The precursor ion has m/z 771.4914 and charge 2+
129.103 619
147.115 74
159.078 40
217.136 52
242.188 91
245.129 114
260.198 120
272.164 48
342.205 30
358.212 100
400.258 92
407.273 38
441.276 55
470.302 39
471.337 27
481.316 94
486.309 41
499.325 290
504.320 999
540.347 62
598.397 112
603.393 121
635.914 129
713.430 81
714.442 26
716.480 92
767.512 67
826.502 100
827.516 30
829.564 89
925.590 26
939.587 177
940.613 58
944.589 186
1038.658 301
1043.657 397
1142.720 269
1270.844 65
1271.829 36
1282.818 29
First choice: TGLKVVDLLVPFLK (99%)
PTMs: none
Formula: C75H128N16O18
Theoretical neutral mass: 1540.9593 Da
Share of listed intensity explained: 93%
Cleavages seen: 12 of 13
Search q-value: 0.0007
Labelled peaks:
129.10,y1-H2O
147.12,y1
159.08,b2
217.14,int(PF-CO)
242.19,y2-H2O
245.13,int(PF)
260.20,y2
272.16,b3
342.21,int(DLL)
358.21,int(PFL)
400.26,b4
407.27,y3
441.28,int(VDLL)
470.30,b9++
481.32,b5-H2O
486.31,y4-H2O
499.33,b5
504.32,y4
598.40,b6
603.39,y5
635.91,y11++
713.43,b7
716.48,y6
826.50,b8
829.56,y7
939.59,b9
944.59,y8
1038.66,b10
1043.66,y9
1142.72,y10
1270.84,y11

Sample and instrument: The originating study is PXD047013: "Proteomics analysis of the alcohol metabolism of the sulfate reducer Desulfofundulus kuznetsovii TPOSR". This one is from Desulfofundulus sp. TPOSR. The sample: strain: TPOSR (DSM 110707); genome: GCF_011393055.1; material: cells; treatment: lactate (20 mM) as electron donor; time: mid-exponential phase. Proteolytic enzyme: trypsin. The instrument was Orbitrap Exploris 480, and the fragmentation method was HCD.